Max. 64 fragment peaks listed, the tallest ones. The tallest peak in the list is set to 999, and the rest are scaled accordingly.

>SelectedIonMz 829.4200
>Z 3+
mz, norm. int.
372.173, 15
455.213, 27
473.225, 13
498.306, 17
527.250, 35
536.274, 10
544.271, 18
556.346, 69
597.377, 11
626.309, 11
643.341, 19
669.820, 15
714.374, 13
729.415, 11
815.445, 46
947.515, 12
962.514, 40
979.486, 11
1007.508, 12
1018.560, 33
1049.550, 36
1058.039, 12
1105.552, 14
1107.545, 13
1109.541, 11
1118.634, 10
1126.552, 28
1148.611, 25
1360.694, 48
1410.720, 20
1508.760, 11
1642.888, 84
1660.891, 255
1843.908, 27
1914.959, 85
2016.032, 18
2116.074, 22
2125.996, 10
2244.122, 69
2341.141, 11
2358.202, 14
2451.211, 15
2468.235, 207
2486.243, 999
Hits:
* ELETVAAHQFPDVSFSMVHK[hydroxyisobutyryl]K: high
PTMs: hydroxyisobutyrylation on K20 | Chemical formula: C112H172N28O34S | Error: +2.8 ppm | Bond coverage: 15 of 20 | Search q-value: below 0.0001 | Source protein: BOS complex subunit NCLN (Ncln, Q8VCM8) | Order taken from the database: E1-L2, H8-Q9, P11-D12, S16-M17, K20-K21
Assignments:
m/z 372.173: b3
m/z 455.213: b4-H2O
m/z 473.225: b4
m/z 498.306: y3
m/z 597.377: y4
m/z 643.341: b6
m/z 669.820: b12 2+
m/z 714.374: b7
m/z 815.445: y6
m/z 962.514: y7
m/z 979.486: b9
m/z 1007.508: y17 2+
m/z 1049.550: y8
m/z 1058.039: y18 2+
m/z 1109.541: b10-NH3
m/z 1126.552: b10
m/z 1148.611: y9
m/z 1360.694: y11
m/z 1843.908: y15
m/z 1914.959: y16
m/z 2125.996: b19
m/z 2244.122: y19
m/z 2486.243: p

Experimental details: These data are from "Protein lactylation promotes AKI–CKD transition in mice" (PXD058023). Species: Mus musculus. Experimental condition: material: kidney. Peptides were produced with trypsin as the protease. The instrument used was timsTOF Pro. Charge deconvolution was applied to those fragments whose charge was readable.